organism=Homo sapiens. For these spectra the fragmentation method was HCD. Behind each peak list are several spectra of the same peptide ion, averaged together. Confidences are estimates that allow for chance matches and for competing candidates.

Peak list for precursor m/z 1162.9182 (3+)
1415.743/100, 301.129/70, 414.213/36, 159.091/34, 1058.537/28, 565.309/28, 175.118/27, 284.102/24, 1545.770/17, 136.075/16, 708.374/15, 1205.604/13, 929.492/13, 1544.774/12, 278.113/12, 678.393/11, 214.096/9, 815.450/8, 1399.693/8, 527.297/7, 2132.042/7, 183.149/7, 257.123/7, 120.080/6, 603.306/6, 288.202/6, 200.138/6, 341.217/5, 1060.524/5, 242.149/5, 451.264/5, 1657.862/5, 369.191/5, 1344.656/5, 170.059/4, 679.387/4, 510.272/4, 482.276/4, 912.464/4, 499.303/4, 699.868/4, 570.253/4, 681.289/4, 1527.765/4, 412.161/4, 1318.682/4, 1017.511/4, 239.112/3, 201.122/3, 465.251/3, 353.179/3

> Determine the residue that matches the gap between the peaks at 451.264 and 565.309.
They sit 114.045 apart, and that matches asparagine (N) (residue mass 114.043).

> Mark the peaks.
m/z 175.118: y1 +R
m/z 288.202: y2 +L
m/z 451.264: y3 +Y
m/z 565.309: y4 +N
m/z 678.393: y5 +I
m/z 815.450: y6 +H
m/z 929.492: y7 +N
m/z 465.251: y7++
m/z 1058.537: y8 +E
m/z 1205.604: y9 +F
m/z 603.306: y9++
m/z 1318.682: y10 +L
m/z 1415.743: y11 +P
m/z 708.374: y11++
m/z 1544.774: y12 +E
m/z 1657.862: y13 +L
m/z 301.129: b2 +WN
m/z 414.213: b3 +L
m/z 527.297: b4 +L
m/z 912.464: y7-NH3
m/z 699.868: y11-NH3++
m/z 1527.765: y12-NH3
m/z 284.102: b2-NH3
m/z 510.272: b4-NH3
m/z 499.303: a4
m/z 201.122: SI internal
m/z 242.149: LQ internal
m/z 257.123: QQ internal
m/z 278.113: NY internal
m/z 341.217: NLL internal
m/z 120.080: imm. F
m/z 136.075: imm. Y
m/z 159.091: imm. W
m/z 679.387: y5 isotope
m/z 1545.770: y12 isotope

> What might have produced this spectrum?
WNLLQQQGTSSISGTNNLEPLFENHINYLR
P(correct): 99%

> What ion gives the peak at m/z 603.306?
The peak at m/z 603.306 is the ion y9++, which here means the last 9 residues (FENHINYLR), charge 2+.

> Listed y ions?
y1, y2, y3, y4, y5, y6, y7, y8, y9, y10, y11, y12 and y13.

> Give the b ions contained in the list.
b2, b3 and b4.